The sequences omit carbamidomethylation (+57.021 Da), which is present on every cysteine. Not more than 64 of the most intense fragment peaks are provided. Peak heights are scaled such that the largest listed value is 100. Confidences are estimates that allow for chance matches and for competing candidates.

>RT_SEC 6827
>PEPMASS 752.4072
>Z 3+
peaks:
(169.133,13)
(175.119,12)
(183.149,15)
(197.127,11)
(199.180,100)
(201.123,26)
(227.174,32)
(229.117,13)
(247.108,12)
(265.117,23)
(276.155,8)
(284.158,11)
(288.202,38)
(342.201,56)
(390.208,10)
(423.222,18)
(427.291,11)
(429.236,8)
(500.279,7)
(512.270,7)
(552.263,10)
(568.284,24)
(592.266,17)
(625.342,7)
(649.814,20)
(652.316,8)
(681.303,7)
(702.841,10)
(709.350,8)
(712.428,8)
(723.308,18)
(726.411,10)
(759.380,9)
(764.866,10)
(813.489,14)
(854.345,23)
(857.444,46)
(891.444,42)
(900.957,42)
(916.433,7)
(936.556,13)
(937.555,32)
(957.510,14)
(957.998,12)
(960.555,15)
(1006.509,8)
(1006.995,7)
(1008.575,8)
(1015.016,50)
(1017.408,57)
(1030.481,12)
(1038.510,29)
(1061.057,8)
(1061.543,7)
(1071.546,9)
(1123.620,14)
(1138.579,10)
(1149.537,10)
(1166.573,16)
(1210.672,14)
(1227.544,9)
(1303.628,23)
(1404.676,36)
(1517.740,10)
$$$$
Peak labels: a2 at 199.180; b3 at 342.201; y17^2 at 1015.016; y14^2 at 857.444; y15^2 at 900.957; y7 at 891.444; y11 at 1404.676; b2 at 227.174; y8 at 1038.510; internal-IS at 201.123; y10 at 1303.628; y3 at 423.222; y9 at 1166.573; internal-LD at 229.117; internal-PV-CO at 169.133; internal-PV at 197.127; internal-SPV at 284.158; y9-NH3 at 1149.537; y4 at 552.263; y11^2 at 702.841; y12^2 at 759.380; y18^2 at 1071.546; internal-LDIS at 429.236; y2 at 276.155; y10^2 at 652.316; y17-NH3^2 at 1006.509; y5 at 681.303
Peptide: LLDISPVITHQFPLEEFEK
Estimated probability: 99%
Lower-ranked matches: n/a
Modifications: none
Molecular formula: C106H163N23O31
Monoisotopic mass: 2254.1885 Da
Matched intensity: 54%
Residues the ladder does not order: P6-V7, P13-L14, E18-K19

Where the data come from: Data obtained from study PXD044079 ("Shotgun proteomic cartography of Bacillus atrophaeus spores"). Organism: Bacillus atrophaeus ATCC 9372. The sample: strain: ATCC 9372; material: spores; extract: SDS-PAGE single band, trypsin digest. Proteolysis: trypsin. The instrument was Q Exactive HF.